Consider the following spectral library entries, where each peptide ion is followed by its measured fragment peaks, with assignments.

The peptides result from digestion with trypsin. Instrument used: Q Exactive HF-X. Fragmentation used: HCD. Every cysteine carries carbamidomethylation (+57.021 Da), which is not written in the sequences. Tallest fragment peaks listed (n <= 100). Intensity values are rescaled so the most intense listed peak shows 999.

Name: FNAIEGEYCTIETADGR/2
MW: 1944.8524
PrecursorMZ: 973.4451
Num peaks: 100
120.083 222 immonium F
129.104 20
131.722 14
136.077 25 immonium Y
147.115 16
152.395 20
157.136 61 int. AI-CO
158.094 19 y1-NH3
166.733 20
166.845 14
175.122 34 y1
178.056 15
185.131 51 int. AI
186.090 42 int. NA
210.028 30
215.142 25 int. TI
217.102 32
217.311 18
230.080 15
232.144 307 y2
234.126 28 a2
243.138 41 int. IE
245.096 43 b2-NH3
262.122 587 b2
288.139 34
299.176 59 int. NAI
300.916 16
300.956 16
305.166 16 a3
309.187 75
314.176 35 int. AIE
315.144 20
316.125 27
333.160 999 b3
333.207 18
347.172 89 y3
373.154 27
391.167 22
399.171 16
400.237 16
401.224 136
411.195 24
417.184 24
418.204 46
418.261 110
419.418 13
428.222 41 int. NAIE
429.216 39 b4-NH3
444.196 23
446.247 108 b4
461.176 14
462.206 73
512.258 20
519.261 193 y5
530.269 37
547.295 21 a5
557.282 16 b5-H2O
558.267 26 b5-NH3
573.346 21
575.288 56 b5
587.289 14
597.267 13
614.294 15
615.289 14 b6-NH3
630.281 29
631.258 23
648.304 238 y6
668.312 14
687.431 15
716.346 21
733.354 16
744.337 27 b7-NH3
761.387 131 y7
794.304 14
833.912 13
835.335 16
858.940 32
862.438 155 y8
924.425 22 b8
956.477 15
964.950 17
1004.452 17 y9-H2O
1022.472 259 y9
1028.499 22
1142.592 21
1167.526 17 y10-H2O
1185.536 341 y10
1185.844 15
1245.670 15
1314.580 94 y11
1335.635 15
1336.614 18
1353.595 25 y12-H2O
1359.710 14
1360.705 23
1371.604 487 y12
1482.638 77 y13-H2O
1500.648 474 y13
1613.734 89 y14
1684.773 27 y15
How sure: almost certain, 99%

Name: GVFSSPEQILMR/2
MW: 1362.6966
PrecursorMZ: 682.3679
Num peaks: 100
101.073 93 immonium Q
102.057 71 immonium E
104.055 28 immonium M
110.073 48
120.083 999 immonium F
129.068 61
129.104 345 a2
130.088 32
136.078 240
143.120 47
147.115 84
157.100 149 b2
157.136 26
169.136 24
171.115 47
173.131 343
175.122 186 y1
181.100 33
183.116 29
183.152 28
185.095 30 int. SP
185.168 38
187.147 131
197.132 46
199.111 31
199.184 34
200.143 40
201.126 145
207.116 67 int. FS-CO
211.147 26
215.142 112
217.103 71 int. FS-H2O
217.138 41
221.132 32
229.122 39
233.168 370
235.112 99 int. FS
242.154 27 int. QI
244.134 42
249.128 25
251.106 52
258.113 49 int. EQ
259.148 71
260.201 33
261.163 301
268.133 38
285.160 25
286.145 35
296.129 46
300.947 67
304.134 77
304.171 94 b3
306.165 55 y2
313.156 82
346.182 31
355.167 29 int. PEQ
373.193 29 b4-H2O
391.203 32 b4
404.268 26
419.250 81 y3
443.751 160 y7++
450.243 29
460.226 43 b5-H2O
478.259 61 y8-H2O++
487.268 80 y8++
516.321 37
519.315 30
529.357 39
532.338 39 y4
569.300 37
575.314 25
645.369 108
660.396 98 y5
664.323 55
665.306 73
673.362 32 prec-H2O++
688.389 31
723.389 61
760.397 136
776.391 32
789.441 46 y6
836.475 49
844.485 28
852.418 31
857.452 26
886.494 729 y7
889.433 137
950.485 25
964.527 52
965.521 61
966.505 33
973.529 278 y8
990.487 216
1024.530 33
1031.555 54
1060.560 311 y9
1077.610 34
1103.575 172
1148.654 28
1207.628 98 y10
How sure: almost certain, 99%

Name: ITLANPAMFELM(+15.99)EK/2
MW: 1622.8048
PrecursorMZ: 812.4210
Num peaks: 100
102.057 78 immonium E
110.073 150
120.083 371 immonium F
129.104 289 y1-H2O
130.088 86 y1-NH3
133.088 245
136.078 209
147.115 294 y1
157.136 135
169.136 93
173.130 109
175.122 296
177.115 77
183.116 123
183.152 105
185.131 212
187.147 360 a2
197.132 381 b2-H2O
199.183 322
200.106 124
201.126 89
211.148 103
212.106 93
215.142 514 b2
227.106 79
227.179 213
228.137 110
229.098 267
229.120 90
233.168 140
245.134 96
261.164 79
274.122 111
286.181 155 int. TLA
298.142 89
298.216 96
299.176 336 int. LAN
300.955 92
302.119 255
310.218 578 b3-H2O
318.112 139
328.228 130 b3
399.265 147 b4
400.224 158 int. TLAN
419.845 105
419.901 82
423.196 80 y3
442.283 202
468.289 101
481.176 219
496.287 97 b5-NH3
512.243 87
513.310 162 b5
529.353 200
536.285 87 y4
541.351 146
556.270 184 y9++
588.355 94
613.286 90 y10++
625.325 85
638.302 101
655.324 126
696.388 79
697.394 443
744.448 288
748.389 85
757.433 78
794.401 193
795.403 243
829.471 98
856.450 98
857.527 305
916.511 125
943.470 277
944.494 240
961.510 136
969.547 93
970.621 100
978.532 89
1011.500 78
1012.502 85
1014.476 105 y8
1041.642 96
1042.563 135
1043.561 197
1044.532 135
1047.535 508 y9-CH4SO
1110.548 95
1111.533 999 y9
1141.611 98
1142.632 130
1144.611 126
1155.685 135
1161.550 142
1225.572 307 y10
1226.593 88
1232.614 97 y11-CH4SO
1283.749 136
1296.604 178 y11
1409.674 79
How sure: almost certain, 99%